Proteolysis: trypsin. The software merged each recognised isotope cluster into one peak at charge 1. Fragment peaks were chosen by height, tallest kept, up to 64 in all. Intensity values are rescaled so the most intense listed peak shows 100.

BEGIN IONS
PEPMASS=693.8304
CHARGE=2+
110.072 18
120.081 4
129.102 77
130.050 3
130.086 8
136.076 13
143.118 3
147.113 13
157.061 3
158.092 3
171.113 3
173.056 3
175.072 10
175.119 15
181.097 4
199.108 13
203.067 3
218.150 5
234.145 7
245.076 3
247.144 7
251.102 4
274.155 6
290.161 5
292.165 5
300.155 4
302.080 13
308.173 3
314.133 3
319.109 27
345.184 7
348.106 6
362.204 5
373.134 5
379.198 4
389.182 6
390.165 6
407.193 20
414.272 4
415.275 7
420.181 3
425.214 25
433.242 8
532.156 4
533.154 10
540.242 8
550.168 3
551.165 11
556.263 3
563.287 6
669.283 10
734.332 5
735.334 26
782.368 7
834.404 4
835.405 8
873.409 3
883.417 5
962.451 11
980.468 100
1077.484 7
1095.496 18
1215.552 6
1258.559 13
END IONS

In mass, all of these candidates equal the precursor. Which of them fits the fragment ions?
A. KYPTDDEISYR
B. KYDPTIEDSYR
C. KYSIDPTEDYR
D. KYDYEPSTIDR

Candidate B, KYDPTIEDSYR. b and y ions matched: 7 for A, 12 for B, 5 for C and 6 for D.

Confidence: 0.99
Peak assignments: y1 175.119 | y3 425.214 | y4 540.242 | y5 669.283 | y6 782.368 | y7 883.417 | y8 980.468 | y9 1095.496 | y10 1258.559 | b2 292.165 | b3 407.193 | b8 962.451 | y1-NH3 158.092 | y9-H2O 1077.484 | b2-H2O 274.155 | b3-H2O 389.182 | b3-NH3 390.165 | a3 379.198 | internal PT-CO 171.113 | internal DS-CO 175.072 | internal PT-H2O 181.097 | internal PT 199.108 | internal DS 203.067 | internal ED 245.076 | internal SY 251.102 | internal DPT 314.133 | internal PTIED 556.263 | immonium Y 136.076